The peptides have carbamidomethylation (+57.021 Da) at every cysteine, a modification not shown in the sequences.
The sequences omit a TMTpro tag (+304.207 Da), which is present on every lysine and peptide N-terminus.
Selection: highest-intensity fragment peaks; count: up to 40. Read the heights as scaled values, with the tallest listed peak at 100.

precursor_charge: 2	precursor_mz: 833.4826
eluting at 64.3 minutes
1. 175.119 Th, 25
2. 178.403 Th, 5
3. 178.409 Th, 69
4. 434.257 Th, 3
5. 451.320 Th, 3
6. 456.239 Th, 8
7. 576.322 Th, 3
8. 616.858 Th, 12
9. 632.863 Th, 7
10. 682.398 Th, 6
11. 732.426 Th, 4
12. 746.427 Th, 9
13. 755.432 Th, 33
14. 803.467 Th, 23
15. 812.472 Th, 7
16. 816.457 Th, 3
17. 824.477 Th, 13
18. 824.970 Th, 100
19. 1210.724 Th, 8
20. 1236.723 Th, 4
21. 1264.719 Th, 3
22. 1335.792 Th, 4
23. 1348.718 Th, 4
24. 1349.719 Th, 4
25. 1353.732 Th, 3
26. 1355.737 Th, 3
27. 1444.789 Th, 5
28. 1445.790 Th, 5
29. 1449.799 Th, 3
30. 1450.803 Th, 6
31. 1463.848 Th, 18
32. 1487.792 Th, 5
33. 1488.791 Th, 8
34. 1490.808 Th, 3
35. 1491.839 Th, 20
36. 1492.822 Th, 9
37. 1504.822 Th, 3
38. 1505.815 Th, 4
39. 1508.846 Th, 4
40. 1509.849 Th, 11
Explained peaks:
175.119	y(1)
1210.724	y(11)
456.239	b(1)
1264.719	b(9)
1491.839	b(11)
1236.723	a(9)
1463.848	a(11)
824.477	parent-H2O^2+
824.970	parent-NH3^2+
Suggested sequence: EANLLNAVIVQR plus a sodium ion in place of a proton (+21.982 Da), site not determined - 25%
Neutral mass: 1664.951 Da

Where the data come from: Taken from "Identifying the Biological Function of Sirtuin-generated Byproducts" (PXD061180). The sample material stems from Homo sapiens. Sample conditions: strain: HCT116; material: cell lysate; extract: soluble fraction after 48-58 °C heat gradient; multiplexed treatments: water control, O-acetyl-ADP-ribose, ADP-ribose, nicotinamide, NAD, AMP (1 mM each). Proteolytic enzyme: trypsin. Fragment spectra were generated by HCD and measured on Orbitrap Fusion Lumos.